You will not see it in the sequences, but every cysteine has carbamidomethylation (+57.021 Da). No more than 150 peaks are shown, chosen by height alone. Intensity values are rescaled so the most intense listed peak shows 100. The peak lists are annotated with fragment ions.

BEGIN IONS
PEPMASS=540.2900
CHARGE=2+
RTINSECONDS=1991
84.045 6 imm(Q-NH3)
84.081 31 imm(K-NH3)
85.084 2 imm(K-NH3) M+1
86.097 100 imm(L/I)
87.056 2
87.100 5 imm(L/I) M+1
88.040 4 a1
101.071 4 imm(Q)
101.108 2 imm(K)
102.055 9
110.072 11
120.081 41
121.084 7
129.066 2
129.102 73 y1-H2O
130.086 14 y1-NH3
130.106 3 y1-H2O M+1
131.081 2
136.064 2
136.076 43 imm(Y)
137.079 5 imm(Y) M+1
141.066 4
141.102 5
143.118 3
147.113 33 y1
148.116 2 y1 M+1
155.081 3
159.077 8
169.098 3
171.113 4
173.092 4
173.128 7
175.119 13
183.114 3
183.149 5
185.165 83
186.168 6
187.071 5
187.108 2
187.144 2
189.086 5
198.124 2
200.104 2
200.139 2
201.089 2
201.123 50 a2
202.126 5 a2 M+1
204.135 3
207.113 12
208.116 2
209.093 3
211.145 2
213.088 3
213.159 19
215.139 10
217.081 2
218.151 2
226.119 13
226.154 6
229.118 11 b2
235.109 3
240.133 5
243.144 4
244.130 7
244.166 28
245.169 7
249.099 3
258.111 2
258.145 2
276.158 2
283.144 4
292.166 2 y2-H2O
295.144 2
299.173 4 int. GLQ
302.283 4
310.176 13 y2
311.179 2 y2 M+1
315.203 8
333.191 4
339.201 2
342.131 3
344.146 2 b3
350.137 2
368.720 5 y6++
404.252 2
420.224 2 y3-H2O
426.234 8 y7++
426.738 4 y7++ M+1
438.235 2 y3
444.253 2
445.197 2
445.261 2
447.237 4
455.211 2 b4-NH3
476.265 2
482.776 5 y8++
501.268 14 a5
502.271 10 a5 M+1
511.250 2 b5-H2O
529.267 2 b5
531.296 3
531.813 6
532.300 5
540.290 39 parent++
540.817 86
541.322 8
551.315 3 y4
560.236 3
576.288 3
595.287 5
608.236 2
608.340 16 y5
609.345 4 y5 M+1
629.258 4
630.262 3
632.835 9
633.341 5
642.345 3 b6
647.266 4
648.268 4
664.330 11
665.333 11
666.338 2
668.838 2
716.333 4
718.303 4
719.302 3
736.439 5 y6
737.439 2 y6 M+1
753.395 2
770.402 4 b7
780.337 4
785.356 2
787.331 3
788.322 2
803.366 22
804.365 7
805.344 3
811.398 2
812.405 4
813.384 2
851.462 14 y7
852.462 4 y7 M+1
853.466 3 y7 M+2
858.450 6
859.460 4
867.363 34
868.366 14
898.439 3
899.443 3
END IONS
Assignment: DLDKGLQYK
How sure: 99%
Other possibilities: none
Mods: none
Formula: C48H78N12O16
Calculated mass: 1078.5659 Da
Matched intensity: 43%
Bonds covered: 8 of 8
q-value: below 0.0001
Protein: peptidylprolyl isomerase (Esi_0176_0065, D8LGT5)
Species: Ectocarpus siliculosus
Observed mass: 1078.565 Da
Residues the ladder does not order: none

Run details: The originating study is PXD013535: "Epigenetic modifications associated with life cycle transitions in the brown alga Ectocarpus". Source species: Ectocarpus siliculosus. Experimental condition: strain: Ec32; material: histones from isolated nuclei; extract: acid-extracted histones, SDS-PAGE gel band, protease digest. Protease: trypsin. Mass spectrometer: Q Exactive HF-X. Fragmentation method: HCD.